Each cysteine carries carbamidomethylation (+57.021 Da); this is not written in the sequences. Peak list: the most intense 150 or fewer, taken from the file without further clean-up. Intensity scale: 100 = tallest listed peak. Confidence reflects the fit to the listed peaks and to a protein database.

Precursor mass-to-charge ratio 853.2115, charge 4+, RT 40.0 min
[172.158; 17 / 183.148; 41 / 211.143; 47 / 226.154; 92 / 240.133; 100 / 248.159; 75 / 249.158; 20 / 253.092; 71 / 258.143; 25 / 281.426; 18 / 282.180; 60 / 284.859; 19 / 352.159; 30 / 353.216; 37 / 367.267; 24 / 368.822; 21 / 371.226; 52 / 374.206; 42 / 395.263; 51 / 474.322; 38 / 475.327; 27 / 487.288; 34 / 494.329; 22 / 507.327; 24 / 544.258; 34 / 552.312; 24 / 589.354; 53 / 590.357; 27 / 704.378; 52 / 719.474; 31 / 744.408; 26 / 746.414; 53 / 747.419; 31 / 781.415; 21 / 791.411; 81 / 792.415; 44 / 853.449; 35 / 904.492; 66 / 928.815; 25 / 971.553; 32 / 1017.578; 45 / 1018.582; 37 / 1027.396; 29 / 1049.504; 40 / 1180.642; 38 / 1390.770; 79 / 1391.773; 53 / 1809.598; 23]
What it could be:
1. EKIQAFM[Oxidation]ANPKPLAIVHDPLYIISN[Deamidated]DLLTK, highly likely
Mods: oxidation on M7 and deamidation on N25; Formula: C157H253N37O45S; Theoretical neutral mass: 3408.8367 Da; Mass error: -5.8 ppm; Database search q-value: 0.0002; Protein match: Dipeptidyl-peptidase (Fjoh_0416, A5FMW8); Position in protein: 497-526; Protein's organism: Flavobacterium johnsoniae
Marked peaks:
mz,ion
183.148,PL-CO internal
211.143,PL internal
226.154,PK internal
240.133,b2-H2O
248.159,y2
253.092,HD internal
258.143,b2
282.180,PLA internal
352.159,VHD internal
353.216,b3-H2O
371.226,b3
374.206,PLY internal
395.263,PLAI internal
474.322,y4
487.288,PLYI internal
494.329,PLAIV internal
507.327,PKPLA internal
552.312,b5-H2O
589.354,y5
590.357,y5 13C
704.378,y6
791.411,y7
792.415,y7 13C
904.492,y8
1017.578,y9
1018.582,y9 13C
1049.504,b9
1180.642,y10
1390.770,y12
1391.773,y12 13C

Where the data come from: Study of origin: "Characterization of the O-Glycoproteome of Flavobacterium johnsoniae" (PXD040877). The biological material was derived from Flavobacterium johnsoniae UW101. The sample: strain: UW101; material: soluble fraction; extract: SDS-PAGE gel bands, trypsin digest. The protease here was trypsin. MS used: Orbitrap Fusion Lumos.